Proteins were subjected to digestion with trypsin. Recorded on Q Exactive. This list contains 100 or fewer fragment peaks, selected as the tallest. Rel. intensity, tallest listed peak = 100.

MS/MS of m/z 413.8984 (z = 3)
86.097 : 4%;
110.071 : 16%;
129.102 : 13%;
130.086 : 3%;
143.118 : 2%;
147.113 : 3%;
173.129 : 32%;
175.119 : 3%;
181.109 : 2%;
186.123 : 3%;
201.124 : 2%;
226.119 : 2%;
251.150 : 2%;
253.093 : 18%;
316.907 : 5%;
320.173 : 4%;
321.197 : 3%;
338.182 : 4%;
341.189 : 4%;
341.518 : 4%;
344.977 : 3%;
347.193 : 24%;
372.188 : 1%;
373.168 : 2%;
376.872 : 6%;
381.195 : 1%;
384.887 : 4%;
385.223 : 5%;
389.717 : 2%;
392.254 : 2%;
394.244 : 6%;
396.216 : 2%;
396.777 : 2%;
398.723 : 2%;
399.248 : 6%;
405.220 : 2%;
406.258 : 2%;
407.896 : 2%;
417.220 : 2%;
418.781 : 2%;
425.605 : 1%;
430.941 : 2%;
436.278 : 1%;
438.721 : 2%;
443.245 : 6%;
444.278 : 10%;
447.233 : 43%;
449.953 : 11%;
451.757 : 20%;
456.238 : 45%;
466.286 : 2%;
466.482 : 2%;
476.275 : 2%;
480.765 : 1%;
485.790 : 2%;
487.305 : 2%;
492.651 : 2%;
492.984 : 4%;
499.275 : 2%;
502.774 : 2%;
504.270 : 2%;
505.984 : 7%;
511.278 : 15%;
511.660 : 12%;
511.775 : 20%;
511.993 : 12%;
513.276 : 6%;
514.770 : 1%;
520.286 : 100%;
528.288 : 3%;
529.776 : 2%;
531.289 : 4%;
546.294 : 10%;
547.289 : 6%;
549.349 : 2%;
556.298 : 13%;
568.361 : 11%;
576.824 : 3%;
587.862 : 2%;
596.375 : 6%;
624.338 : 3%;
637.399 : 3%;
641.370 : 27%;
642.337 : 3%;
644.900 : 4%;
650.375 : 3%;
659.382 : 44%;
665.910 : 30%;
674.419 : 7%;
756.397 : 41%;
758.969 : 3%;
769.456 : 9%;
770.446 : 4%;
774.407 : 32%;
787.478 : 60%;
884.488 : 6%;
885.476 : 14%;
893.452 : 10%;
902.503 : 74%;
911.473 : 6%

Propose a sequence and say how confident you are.
SLHDKLRQDK
Reliability: 99%

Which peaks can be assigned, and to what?
86.097 imm L/I, 110.071 imm H, 129.102 y1-18, 130.086 y1-17, 147.113 y1, 173.129 a2, 201.124 b2, 251.150 LH internal, 253.093 HD internal, 320.173 b3-18, 338.182 b3, 347.193 y8^3+, 372.188 y3-18, 373.168 y3-17, 384.887 y9^3+, 385.223 y9^3+ M+1, 394.244 y6^2+, 407.896 prec-18^3+, 443.245 y7-17^2+, 451.757 y7^2+, 480.765 b8-18^2+, 511.278 y8-18^2+, 511.775 y8-17^2+, 513.276 LRQD internal, 520.286 y8^2+, 528.288 y4-18, 546.294 y4, 547.289 b9^2+, 576.824 y9^2+, 641.370 y5-18, 659.382 y5, 770.446 y6-17, 787.478 y6, 884.488 y7-18, 885.476 y7-17, 902.503 y7